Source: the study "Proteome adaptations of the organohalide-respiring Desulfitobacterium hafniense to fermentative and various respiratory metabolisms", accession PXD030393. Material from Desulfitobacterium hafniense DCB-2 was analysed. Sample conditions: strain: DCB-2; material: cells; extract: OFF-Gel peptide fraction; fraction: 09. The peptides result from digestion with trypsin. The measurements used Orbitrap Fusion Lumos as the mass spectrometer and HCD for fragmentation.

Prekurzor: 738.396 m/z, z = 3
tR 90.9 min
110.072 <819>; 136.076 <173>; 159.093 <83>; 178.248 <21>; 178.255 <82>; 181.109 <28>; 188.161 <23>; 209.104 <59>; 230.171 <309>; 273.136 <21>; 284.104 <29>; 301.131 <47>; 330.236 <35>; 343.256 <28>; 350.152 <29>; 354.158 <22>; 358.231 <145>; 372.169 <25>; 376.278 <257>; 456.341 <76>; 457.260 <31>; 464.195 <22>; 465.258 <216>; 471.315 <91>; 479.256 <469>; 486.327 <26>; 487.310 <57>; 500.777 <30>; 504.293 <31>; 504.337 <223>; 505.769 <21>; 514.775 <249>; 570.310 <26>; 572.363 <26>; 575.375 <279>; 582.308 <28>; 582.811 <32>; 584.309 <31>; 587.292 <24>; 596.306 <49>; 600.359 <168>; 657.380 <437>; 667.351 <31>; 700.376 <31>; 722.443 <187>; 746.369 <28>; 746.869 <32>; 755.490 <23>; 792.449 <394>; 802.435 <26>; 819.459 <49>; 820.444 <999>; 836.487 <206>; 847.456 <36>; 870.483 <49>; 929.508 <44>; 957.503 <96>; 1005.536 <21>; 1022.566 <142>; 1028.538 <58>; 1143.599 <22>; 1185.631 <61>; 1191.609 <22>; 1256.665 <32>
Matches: {"(tmt)-QLEGYHAYWNFAQK(tmt)": "99%"}
Chemical formula: C99[13C]8H151N23[15N]2O26; Intensity explained: 88%; Bonds covered: 13 of 13; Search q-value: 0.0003; Protein: Exodeoxyribonuclease III Xth (Dhaf_4586, B8FWT9); Residues: 46-59; Specificity: one end was not made by the enzyme
Assignments: y(1) (376.278), y(2) (504.337), y(3) (575.375), y(4) (722.443), y(5) (836.487), y(6) (1022.566), y(7) (1185.631), y(8) (1256.665), b(1) (358.231), b(2) (471.315), b(3) (600.359), b(4) (657.380), b(5) (820.444), b(6) (957.503), b(6)^2 (479.256), b(7) (1028.538), b(7)^2 (514.775), b(8) (1191.609), b(8)^2 (596.306), b(10)^2 (746.369), y(2)-H2O (486.327), y(2)-NH3 (487.310), y(5)-NH3 (819.459), y(6)-NH3 (1005.536), b(5)-H2O (802.435), b(7)-H2O^2 (505.769), a(1) (330.236), a(3) (572.363), a(5) (792.449), a(6) (929.508), HA-CO internal (181.109), HA internal (209.104), YH-CO internal (273.136), YH internal (301.131), YW internal (350.152), YHA internal (372.169), YWN internal (464.195), imm H (110.072), imm Y (136.076), imm W (159.093), tag ion (230.171), b(10)^2 iso1 (746.869)